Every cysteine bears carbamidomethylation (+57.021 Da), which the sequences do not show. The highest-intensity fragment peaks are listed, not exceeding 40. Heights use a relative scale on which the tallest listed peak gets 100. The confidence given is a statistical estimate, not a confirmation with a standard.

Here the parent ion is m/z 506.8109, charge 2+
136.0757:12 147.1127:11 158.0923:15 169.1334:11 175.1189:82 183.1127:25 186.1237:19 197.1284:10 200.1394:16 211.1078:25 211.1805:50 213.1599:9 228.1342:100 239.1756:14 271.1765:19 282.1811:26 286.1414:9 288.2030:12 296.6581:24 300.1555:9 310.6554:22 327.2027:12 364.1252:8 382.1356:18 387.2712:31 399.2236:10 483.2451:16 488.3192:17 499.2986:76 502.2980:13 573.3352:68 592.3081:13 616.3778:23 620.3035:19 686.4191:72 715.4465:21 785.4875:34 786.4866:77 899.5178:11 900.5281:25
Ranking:
1. LNVLAN[Deamidated]VIR | 0.99
Mods: deamidation on N6; Matched intensity: 49%; Bonds covered: 7 of 8; Observed mass: 1011.607 Da; Order not shown by the fragments: L1-N2
Assignments: 158.0923 (y1-NH3), 175.1189 (y1), 200.1394 (a2), 211.1078 (b2-NH3), 213.1599 (int VL), 228.1342 (b2), 271.1765 (y2-NH3), 286.1414 (int AN[Deamidated]V), 288.2030 (y2), 300.1555 (int LAN[Deamidated]), 327.2027 (b3), 387.2712 (y3), 399.2236 (int VLAN[Deamidated]), 502.2980 (y4), 573.3352 (y5), 686.4191 (y6), 785.4875 (y7)

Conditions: The material is from Homo sapiens. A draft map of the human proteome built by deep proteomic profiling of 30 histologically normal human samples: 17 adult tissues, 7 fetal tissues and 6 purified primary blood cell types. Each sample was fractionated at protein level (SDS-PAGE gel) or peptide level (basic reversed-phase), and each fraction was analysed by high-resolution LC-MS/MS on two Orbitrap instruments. Sample details: clinical group: histologically normal; time: fetal; material: heart; extract: SDS-PAGE gel protein fractionation; method: gel fractionation, LTQ Orbitrap Velos; fraction: 09. The protease here was trypsin. The fragments were produced by HCD.